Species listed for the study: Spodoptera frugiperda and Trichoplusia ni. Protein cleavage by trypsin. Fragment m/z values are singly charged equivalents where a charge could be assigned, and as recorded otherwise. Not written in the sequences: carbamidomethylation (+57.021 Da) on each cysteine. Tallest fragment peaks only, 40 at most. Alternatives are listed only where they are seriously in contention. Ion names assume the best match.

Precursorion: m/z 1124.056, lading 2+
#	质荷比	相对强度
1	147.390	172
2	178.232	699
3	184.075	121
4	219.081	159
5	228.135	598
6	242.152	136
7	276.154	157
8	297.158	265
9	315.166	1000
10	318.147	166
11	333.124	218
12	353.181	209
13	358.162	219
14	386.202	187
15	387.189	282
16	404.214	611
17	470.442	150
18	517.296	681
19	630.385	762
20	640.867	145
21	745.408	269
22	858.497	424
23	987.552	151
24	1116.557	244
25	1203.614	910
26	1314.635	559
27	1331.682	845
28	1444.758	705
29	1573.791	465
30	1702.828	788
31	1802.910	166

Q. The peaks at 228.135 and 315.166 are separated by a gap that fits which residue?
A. The gap comes to 87.031. The residue that fits is serine (S), residue mass 87.032.

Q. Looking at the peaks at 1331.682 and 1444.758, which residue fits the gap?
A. The observed gap, 113.076, agrees with the residue mass of leucine or isoleucine (L/I), 113.084.

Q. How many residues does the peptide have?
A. 19 amino acid residues.

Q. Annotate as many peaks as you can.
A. 276.154 [y2+]; 404.214 [y3+]; 517.296 [y4+]; 630.385 [y5+]; 745.408 [y6+]; 858.497 [y7+]; 987.552 [y8+]; 1116.557 [y9+]; 1203.614 [y10+]; 1331.682 [y11+]; 1444.758 [y12+]; 1573.791 [y13+]; 1702.828 [y14+]; 228.135 [b2+]; 315.166 [b3+]; 386.202 [y3-H2O+]; 387.189 [y3-NH3+]; 1314.635 [y11-NH3+]; 297.158 [b3-H2O+]; 219.081 [internal SM]; 242.152 [internal IQ]; 318.147 [internal SMV]; 333.124 [internal NSM]; 358.162 [internal VEE]

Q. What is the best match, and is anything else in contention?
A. LNSMVEEIQSEELDLIQEK - firm